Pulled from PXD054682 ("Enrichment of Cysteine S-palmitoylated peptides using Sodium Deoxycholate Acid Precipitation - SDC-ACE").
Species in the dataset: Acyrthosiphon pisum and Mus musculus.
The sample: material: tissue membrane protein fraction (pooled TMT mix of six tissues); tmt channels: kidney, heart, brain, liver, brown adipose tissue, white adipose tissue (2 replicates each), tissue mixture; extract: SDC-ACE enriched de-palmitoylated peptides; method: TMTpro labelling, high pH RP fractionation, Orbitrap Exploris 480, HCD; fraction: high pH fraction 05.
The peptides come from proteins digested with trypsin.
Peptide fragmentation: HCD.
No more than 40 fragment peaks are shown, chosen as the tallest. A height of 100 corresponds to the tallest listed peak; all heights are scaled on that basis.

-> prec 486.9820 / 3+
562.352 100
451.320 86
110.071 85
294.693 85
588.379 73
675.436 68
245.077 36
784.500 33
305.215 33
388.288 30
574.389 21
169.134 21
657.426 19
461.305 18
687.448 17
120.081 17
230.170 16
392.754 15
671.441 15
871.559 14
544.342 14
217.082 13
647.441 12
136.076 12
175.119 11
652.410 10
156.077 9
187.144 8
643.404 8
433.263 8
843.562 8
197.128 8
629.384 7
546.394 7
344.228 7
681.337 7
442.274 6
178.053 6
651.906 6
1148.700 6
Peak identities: 451.320 [y1], 588.379 [y2], 294.693 [y2 2+], 687.448 [y3], 344.228 [y3 2+], 784.500 [y4], 392.754 [y4 2+], 562.352 [b2], 675.436 [b3], 871.559 [b5], 544.342 [b2-H2O], 657.426 [b3-H2O], 647.441 [a3], 843.562 [a5], 169.134 [int PV-CO], 197.128 [int PV], 546.394 [int K(+304.21)L], 110.071 [Imm-H], 305.215 [cleaved tag]
Likeliest peptide: EK(+304.21)LPVHK(+304.21), 50% or EK(+304.21)IPVHK(+304.21), 50%
Precursor neutral mass: 1457.924 Da